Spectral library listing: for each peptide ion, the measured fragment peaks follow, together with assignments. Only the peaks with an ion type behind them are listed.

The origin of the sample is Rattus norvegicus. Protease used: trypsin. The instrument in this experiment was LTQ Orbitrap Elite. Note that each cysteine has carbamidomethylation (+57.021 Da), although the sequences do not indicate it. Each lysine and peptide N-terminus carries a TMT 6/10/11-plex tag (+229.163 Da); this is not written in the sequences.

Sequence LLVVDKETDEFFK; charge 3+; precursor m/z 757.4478
x=102.055 y=49 [imm(E)], x=120.081 y=112 [imm(F)], x=230.170 y=1000 [intact tag], x=315.259 y=183 [a1+], x=343.254 y=369 [b1+], x=376.276 y=334 [y1+],
x=428.344 y=56 [a2+], x=456.339 y=276 [b2+], x=523.345 y=126 [y2+], x=555.407 y=233 [b3+], x=628.405 y=82 [b7++], x=654.474 y=110 [b4+],
x=670.412 y=104 [y3+], x=736.443 y=160 [b9++], x=751.419 y=302 [y8++], x=769.502 y=230 [b5+], x=799.455 y=197 [y4+], x=808.935 y=52 [y9++],
x=858.469 y=133 [y10++], x=874.497 y=57 [b11++], x=908.001 y=102 [y11++], x=914.486 y=51 [y5+], x=964.543 y=128 [y12++], x=1015.530 y=107 [y6+]
How sure: almost certain

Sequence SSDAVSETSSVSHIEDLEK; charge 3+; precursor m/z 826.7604
x=102.055 y=94 [imm(E)], x=110.071 y=1000 [imm(H)], x=197.103 y=136 [internal-SH-CO], x=223.155 y=137 [internal-HI-CO], x=225.098 y=238 [internal-SH], x=230.170 y=561 [intact tag],
x=251.150 y=91 [internal-HI], x=376.276 y=427 [y1+], x=505.319 y=284 [y2+], x=519.262 y=310 [b3+], x=556.811 y=174 [y7++], x=590.299 y=264 [b4+],
x=618.403 y=406 [y3+], x=689.367 y=496 [b5+], x=733.430 y=315 [y4+], x=743.355 y=114 [b13-H2O++], x=758.387 y=91 [b6-H2O+], x=776.400 y=186 [b6+],
x=862.472 y=855 [y5+], x=905.442 y=248 [b7+], x=930.935 y=104 [b16++], x=975.556 y=514 [y6+], x=1006.489 y=108 [b8+], x=1093.521 y=89 [b9+],
x=1112.617 y=136 [y7+], x=1162.547 y=169 [b10-H2O+], x=1180.554 y=149 [b10+], x=1199.648 y=202 [y8+], x=1279.620 y=117 [b11+], x=1348.643 y=142 [b12-H2O+],
x=1366.655 y=227 [b12+]
How sure: almost certain

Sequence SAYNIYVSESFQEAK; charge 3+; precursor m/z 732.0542
x=102.055 y=108 [imm(E)], x=120.081 y=314 [imm(F)], x=136.076 y=935 [imm(Y)], x=217.082 y=96 [internal-SE], x=230.170 y=473 [intact tag], x=343.706 y=93 [y4-H2O++],
x=376.276 y=498 [y1+], x=388.240 y=100 [b2+], x=447.313 y=596 [y2+], x=551.304 y=153 [b3+], x=576.356 y=402 [y3+], x=665.346 y=940 [b4+],
x=687.388 y=176 [y4-NH3+], x=704.416 y=309 [y4+], x=750.435 y=201 [a5+], x=778.431 y=1000 [b5+], x=851.485 y=141 [y5+], x=938.516 y=135 [y6+],
x=941.494 y=585 [b6+], x=1040.563 y=214 [b7+], x=1154.589 y=137 [y8+]
How sure: almost certain

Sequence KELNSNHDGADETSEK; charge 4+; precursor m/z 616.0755
x=110.071 y=1000 [imm(H)], x=230.170 y=726 [intact tag], x=376.276 y=729 [y1+], x=466.258 y=696 [b8+++], x=485.265 y=620 [b9+++], x=505.318 y=391 [y2+],
x=515.820 y=164 [b5++], x=547.285 y=630 [b11+++], x=563.835 y=126 [b6-H2O++], x=572.840 y=867 [b6++], x=592.350 y=660 [y3+], x=693.398 y=411 [y4+],
x=698.882 y=165 [b8++], x=804.426 y=126 [y5-H2O+], x=822.441 y=153 [y5+], x=937.468 y=222 [y6+], x=1065.530 y=147 [y8+]
How sure: almost certain